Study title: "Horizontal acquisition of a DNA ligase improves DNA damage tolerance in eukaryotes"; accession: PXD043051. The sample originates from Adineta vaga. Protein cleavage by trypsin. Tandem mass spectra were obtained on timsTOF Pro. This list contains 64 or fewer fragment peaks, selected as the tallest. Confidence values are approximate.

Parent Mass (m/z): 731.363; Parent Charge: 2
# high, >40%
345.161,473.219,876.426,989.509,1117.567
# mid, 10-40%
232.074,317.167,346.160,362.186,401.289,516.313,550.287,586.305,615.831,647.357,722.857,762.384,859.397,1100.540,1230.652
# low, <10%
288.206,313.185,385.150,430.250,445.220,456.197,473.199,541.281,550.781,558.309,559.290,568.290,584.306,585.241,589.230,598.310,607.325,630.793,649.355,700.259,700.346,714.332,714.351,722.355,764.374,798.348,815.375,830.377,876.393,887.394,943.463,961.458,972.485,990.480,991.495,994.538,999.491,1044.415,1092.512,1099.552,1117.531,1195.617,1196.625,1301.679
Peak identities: 288.206: y2 +IR; 401.289: y3 +L; 516.313: y4 +D; 647.357: y5 +M; 762.384: y6 +D; 876.426: y7 +N; 989.509: y8 +L; 1117.567: y9 +Q; 559.290: y9^2; 1230.652: y10 +I; 615.831: y10^2; 1301.679: y11 +A; 232.074: b2 +C[Carbamidomethyl]A; 345.161: b3 +I; 473.219: b4 +Q; 586.305: b5 +L; 700.346: b6 +N; 815.375: b7 +D; 859.397: y7-17; 972.485: y8-17; 1099.552: y9-18; 1100.540: y9-17; 550.287: y9-18^2; 550.781: y9-17^2; 607.325: y10-17^2; 456.197: b4-17; 568.290: b5-18; 798.348: b7-17; 1044.415: b9-17; 317.167: a3; 558.309: a5; 722.355: precursor-18^2; 722.857: precursor-17^2
Candidates:
#1 C[Carbamidomethyl]AIQLNDMDLIR (very strong)
Modifications: carbamidomethylation on C1
Intensity explained: 83%
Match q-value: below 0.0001
Residues the ladder does not order: I11-R12